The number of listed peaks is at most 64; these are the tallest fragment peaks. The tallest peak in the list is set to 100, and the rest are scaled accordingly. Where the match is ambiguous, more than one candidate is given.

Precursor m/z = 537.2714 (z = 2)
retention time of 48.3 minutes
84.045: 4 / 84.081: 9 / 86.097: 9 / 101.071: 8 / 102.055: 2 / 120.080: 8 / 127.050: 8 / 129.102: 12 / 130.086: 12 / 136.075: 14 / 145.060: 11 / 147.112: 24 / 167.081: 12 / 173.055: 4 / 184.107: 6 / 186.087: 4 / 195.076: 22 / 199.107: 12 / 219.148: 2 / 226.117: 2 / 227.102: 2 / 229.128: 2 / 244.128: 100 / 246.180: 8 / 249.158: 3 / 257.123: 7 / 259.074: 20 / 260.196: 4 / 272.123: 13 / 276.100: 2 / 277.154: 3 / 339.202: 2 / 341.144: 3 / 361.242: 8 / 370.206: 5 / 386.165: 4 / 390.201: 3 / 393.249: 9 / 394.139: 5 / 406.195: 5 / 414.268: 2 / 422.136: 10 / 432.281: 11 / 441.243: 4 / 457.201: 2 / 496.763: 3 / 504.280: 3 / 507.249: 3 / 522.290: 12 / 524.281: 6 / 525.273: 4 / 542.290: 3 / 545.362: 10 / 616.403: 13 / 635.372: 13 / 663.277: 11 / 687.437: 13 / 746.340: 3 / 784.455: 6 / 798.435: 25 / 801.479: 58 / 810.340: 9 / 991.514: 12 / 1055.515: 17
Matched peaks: {"147.11": "y1 +K", "246.18": "y2 +V", "393.25": "y3 +F", "522.29": "y4 +E", "635.37": "y5 +L", "798.44": "y6 +Y", "276.10": "b2 +QM(+15.99)", "129.10": "y1-18", "130.09": "y1-17", "504.28": "y4-18", "259.07": "b2-17", "422.14": "b3-17", "663.28": "b5-18", "810.34": "b6-18", "101.07": "a1", "390.20": "LEF internal", "406.20": "YLE internal", "84.05": "imm E-18", "84.08": "imm K-17", "86.10": "imm L/I", "102.06": "imm E", "120.08": "imm F", "136.08": "imm Y"}
What it could be:
1) QM(+15.99)YLEFVK (0.99)
Molecular formula: C50H76N10O14S | Calculated mass: 1072.5263 Da | Bond coverage: 6 of 7 | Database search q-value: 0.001 | Taxon: Paramecium tetraurelia | Measured neutral mass: 1072.528 Da | Order not shown by the fragments: Q1-M2

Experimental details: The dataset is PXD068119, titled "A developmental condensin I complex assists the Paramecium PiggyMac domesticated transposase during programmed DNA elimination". Organism(s): Paramecium tetraurelia. Enzyme used for proteolysis: trypsin. Analysis was carried out on timsTOF Pro 2.